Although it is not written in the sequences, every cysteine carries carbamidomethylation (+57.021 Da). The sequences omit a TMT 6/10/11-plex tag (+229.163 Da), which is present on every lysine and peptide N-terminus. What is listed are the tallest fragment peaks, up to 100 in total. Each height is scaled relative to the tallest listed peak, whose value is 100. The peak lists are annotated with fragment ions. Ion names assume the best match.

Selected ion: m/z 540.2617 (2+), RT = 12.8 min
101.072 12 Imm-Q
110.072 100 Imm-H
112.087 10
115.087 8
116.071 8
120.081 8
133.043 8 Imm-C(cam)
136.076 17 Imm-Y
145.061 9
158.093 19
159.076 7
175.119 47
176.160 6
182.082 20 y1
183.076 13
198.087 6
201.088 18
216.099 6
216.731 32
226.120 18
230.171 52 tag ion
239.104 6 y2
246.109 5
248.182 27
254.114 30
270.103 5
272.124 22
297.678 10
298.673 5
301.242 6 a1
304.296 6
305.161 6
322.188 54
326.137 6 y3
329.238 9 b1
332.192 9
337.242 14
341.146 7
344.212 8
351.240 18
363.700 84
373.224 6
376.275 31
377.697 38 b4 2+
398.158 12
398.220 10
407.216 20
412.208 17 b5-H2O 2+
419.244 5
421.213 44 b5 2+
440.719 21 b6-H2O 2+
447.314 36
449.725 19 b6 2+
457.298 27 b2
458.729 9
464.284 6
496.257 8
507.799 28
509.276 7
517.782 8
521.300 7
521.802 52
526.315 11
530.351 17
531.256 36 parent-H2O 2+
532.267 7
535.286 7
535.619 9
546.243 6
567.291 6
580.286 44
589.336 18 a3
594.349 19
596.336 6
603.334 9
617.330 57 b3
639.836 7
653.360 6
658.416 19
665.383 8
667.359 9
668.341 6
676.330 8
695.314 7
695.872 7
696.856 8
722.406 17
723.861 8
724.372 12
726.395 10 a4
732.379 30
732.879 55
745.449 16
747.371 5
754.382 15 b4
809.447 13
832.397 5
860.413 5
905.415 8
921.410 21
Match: VQCHSGY
Probability: 0.95
PTMs: only the fixed ones | Precursor error: +1.8 ppm | Intensity explained: 31% | Cleavages seen: 6 of 6 | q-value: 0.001 | Species: Rattus norvegicus | Neutral mass: 1078.509 Da | Stretches of unproven order: none

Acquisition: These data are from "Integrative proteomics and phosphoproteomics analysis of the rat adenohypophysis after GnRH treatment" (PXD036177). Sampled organism(s): Rattus norvegicus. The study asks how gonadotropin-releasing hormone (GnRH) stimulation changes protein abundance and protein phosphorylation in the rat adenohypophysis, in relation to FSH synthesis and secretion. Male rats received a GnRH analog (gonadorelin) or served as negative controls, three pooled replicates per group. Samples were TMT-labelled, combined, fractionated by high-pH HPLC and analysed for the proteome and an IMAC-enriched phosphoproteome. Conditions of this sample: material: adenohypophysis; multiplexed conditions: negative control and GnRH (gonadorelin) treated. Enzyme: trypsin. MS instrument: Q Exactive HF | fragmentation: HCD.